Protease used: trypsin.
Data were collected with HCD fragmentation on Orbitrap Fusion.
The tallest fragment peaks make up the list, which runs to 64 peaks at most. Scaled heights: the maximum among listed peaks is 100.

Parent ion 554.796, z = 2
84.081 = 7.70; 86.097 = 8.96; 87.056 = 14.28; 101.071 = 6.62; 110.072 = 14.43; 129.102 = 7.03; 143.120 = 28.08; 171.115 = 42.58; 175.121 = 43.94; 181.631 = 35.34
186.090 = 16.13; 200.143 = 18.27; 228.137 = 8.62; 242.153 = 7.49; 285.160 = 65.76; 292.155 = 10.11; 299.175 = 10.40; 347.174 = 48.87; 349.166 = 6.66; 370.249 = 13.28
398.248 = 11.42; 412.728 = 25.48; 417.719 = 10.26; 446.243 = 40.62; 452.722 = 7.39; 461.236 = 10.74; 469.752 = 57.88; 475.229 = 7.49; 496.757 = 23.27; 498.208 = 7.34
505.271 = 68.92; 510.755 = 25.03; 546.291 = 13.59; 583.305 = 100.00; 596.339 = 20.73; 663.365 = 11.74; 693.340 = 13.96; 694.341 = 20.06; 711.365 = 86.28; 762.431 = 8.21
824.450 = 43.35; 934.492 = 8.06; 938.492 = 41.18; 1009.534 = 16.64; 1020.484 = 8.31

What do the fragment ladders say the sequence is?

The precursor m/z of 554.796 at charge 2+ translates to a neutral mass of 1107.577 Da.

y series from the C-terminal end, starting value H2O + H+ (19.018):
y1 175.121: +156.103 = R
y3 347.174: +172.053 = a gap, perhaps D + G
y4 446.243: +99.069 = V
y5 583.305: +137.062 = H
y6 711.365: +128.060 = Q
y7 824.450: +113.085 = L/I
y8 938.492: +114.042 = N
y9 1009.534: +71.042 = A
The gap from the last y ion to the whole peptide (MH+) is 99.05, which corresponds to V

b ladder as read from the N-terminus, with a proton (1.007) as the base:
b2 171.115: +170.108 = a gap, perhaps A + V, or G + L/I
b3 285.160: +114.045 = N
b4 398.248: +113.088 = L/I
b6 663.365: +265.117 = a gap, perhaps H + Q
b7 762.431: +99.066 = V
b9 934.492: +172.061 = a gap, perhaps D + G
From the final b ion to the whole peptide (MH+ minus water): 156.08 = R

Partial sequence: VANLQHV(172.061 Da)R. Each L may be isoleucine.

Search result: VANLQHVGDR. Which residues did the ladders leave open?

Gap 172.061 -> GD (172.048)
The peptide's calculated mass is 1107.579 Da.

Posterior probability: 99%
Fragment matches: 583.31 [y5] | 711.37 [y6] | 505.27 [y9^2] | 285.16 [b3] | 469.75 [y8^2] | 347.17 [y3] | 175.12 [y1] | 824.45 [y7] | 171.12 [b2] | 938.49 [y8] | 446.24 [y4] | 143.12 [a2] | 412.73 [y7^2] | 496.76 [y9-NH3^2] | 694.34 [y6-NH3] | 200.14 [int. NL-CO] | 1009.53 [y9] | 186.09 [int. AN] | 110.07 [imm. H] | 87.06 [imm. N] | 546.29 [precursor-NH3^2] | 370.25 [a4] | 663.37 [b6] | 398.25 [b4] | 461.24 [y8-NH3^2] | 299.18 [int. ANL] | 292.16 [y5^2] | 86.10 [imm. L/I] | 228.14 [int. NL] | 762.43 [b7] | 934.49 [b9] | 242.15 [int. LQ] | 101.07 [imm. Q]